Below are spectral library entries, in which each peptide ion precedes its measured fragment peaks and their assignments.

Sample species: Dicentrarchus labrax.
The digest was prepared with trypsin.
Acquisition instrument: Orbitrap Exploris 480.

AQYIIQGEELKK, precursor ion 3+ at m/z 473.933
[120.0806,11],
[129.1022,76] y1-H2O,
[130.0866,9] y1-NH3,
[136.0756,52] imm(Y),
[141.1022,22],
[147.1129,23] y1,
[158.0923,10],
[165.0546,7],
[166.0495,14],
[169.0972,15],
[175.1189,100],
[182.0816,17],
[183.0765,26] b2-NH3,
[183.1491,31],
[199.1804,12],
[200.1030,37] b2,
[201.1242,9],
[203.1394,11],
[211.1444,8],
[226.1185,18],
[242.1496,7],
[242.1864,7],
[244.1301,11],
[249.1598,43],
[257.1611,28],
[257.1974,9] y2-H2O,
[275.2081,7] y2,
[277.1551,26],
[282.1808,13],
[295.1686,7],
[326.1706,9],
[344.1935,21],
[358.2470,8],
[363.1660,11] b3,
[372.8430,13],
[373.1757,16],
[407.7232,8] y7-NH3^2+,
[444.2947,10],
[449.2092,9],
[449.5523,27],
[449.8860,28],
[455.2615,31],
[456.2975,27],
[457.2766,45],
[510.2355,8],
[517.3358,6] y4,
[524.2341,7],
[558.7625,18],
[568.7581,15],
[572.7573,19],
[625.2860,11],
[625.7974,9],
[653.3754,26],
[659.3522,6],
[703.3997,40] y6,
[706.3840,11],
[730.3221,8],
[738.4629,9],
[766.4609,11],
[814.4358,23] y7-NH3,
[831.4587,22] y7,
[893.3853,15],
[934.3753,8],
[944.5432,34] y8
Conf.: almost certain

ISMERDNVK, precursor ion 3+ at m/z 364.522
[120.0808,36],
[126.0549,3],
[129.1022,43] y1-H2O,
[130.0862,31] y1-NH3,
[131.0809,8],
[136.0761,5],
[143.0816,14],
[147.1127,46] y1,
[159.0764,13],
[171.0770,5],
[173.1296,7] a2,
[175.1187,11],
[177.1031,3],
[191.0847,16],
[197.1284,3],
[201.1235,8] b2,
[207.1138,2],
[219.0796,5],
[234.1457,2],
[246.1820,4] y2,
[262.1189,2],
[284.6486,3],
[301.1309,2],
[315.2025,2],
[333.1888,5],
[333.6764,3],
[336.5159,3],
[346.1515,3],
[346.6787,4],
[348.1654,3],
[353.1964,2],
[355.6846,3],
[360.2281,3] y3,
[371.2039,2],
[380.7004,3] y6^2+,
[401.2141,10],
[402.6877,6],
[420.2203,20],
[421.2239,22],
[446.2226,18] y7^2+,
[480.7350,6] y8-H2O^2+,
[481.2320,7] y8-NH3^2+,
[483.2616,3],
[484.2838,3],
[489.7369,100] y8^2+,
[500.2903,2],
[504.2259,2] int SMER,
[567.2924,6],
[568.2930,22],
[619.2488,9],
[624.3130,3],
[625.3134,22],
[631.3458,3] y5,
[646.2615,6],
[705.3023,3],
[717.3388,3],
[733.2946,32],
[743.3746,6] y6-NH3,
[745.3327,4],
[760.3875,9] y6,
[804.3686,23],
[832.3563,17],
[834.3835,3],
[850.3804,3]
Conf.: almost certain

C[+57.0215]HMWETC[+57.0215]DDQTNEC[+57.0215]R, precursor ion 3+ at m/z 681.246
[129.1021,8],
[130.0649,15],
[133.0429,58] a1,
[133.0607,7],
[136.0757,12],
[159.0917,10] imm(W),
[175.1188,33] y1,
[185.0557,8],
[213.0866,7],
[215.1389,15],
[231.0622,9] int DD,
[244.0948,8] int DQ,
[262.0851,12] int TC[+57.0215],
[276.0650,17] int C[+57.0215]D,
[281.0700,15],
[286.1028,7],
[298.0965,74] b2,
[318.1248,12] y2-NH3,
[335.1493,43] y2,
[377.1108,9] int TC[+57.0215]D,
[391.0908,17] int C[+57.0215]DD,
[395.1673,8] y6-H2O^2+,
[400.1537,8],
[414.1540,9] b6-H2O^2+,
[423.1582,10] b6^2+,
[429.1370,67] b3,
[431.1340,7],
[446.1813,10] y3-H2O,
[447.1705,8] int MWE,
[464.1920,25] y3,
[492.1402,10] int TC[+57.0215]DD,
[559.7829,10],
[561.2051,10] y4-NH3,
[578.2346,66] y4,
[587.2206,11] a4,
[615.2145,35] b4,
[661.2711,6] y5-H2O,
[662.2570,9] y5-NH3,
[671.8414,10],
[672.3406,11],
[679.2826,100] y5,
[716.2585,8] a5,
[744.2585,63] b5,
[772.2998,8],
[789.3355,9] y6-H2O,
[790.3162,38] y6-NH3,
[807.3426,31] y6,
[809.3118,6],
[826.4556,9],
[827.2933,30] b6-H2O,
[845.3065,29] b6,
[904.3611,8] y7-H2O,
[905.3441,11] y7-NH3,
[922.3677,28] y7,
[955.5022,7],
[1005.3311,6] b7,
[1019.3798,9] y8-H2O,
[1020.3716,13] y8-NH3,
[1037.3942,32] y8,
[1039.3866,7],
[1118.5608,12],
[1120.3351,9],
[1197.4320,7] y9,
[1235.3961,12] b9
Conf.: almost certain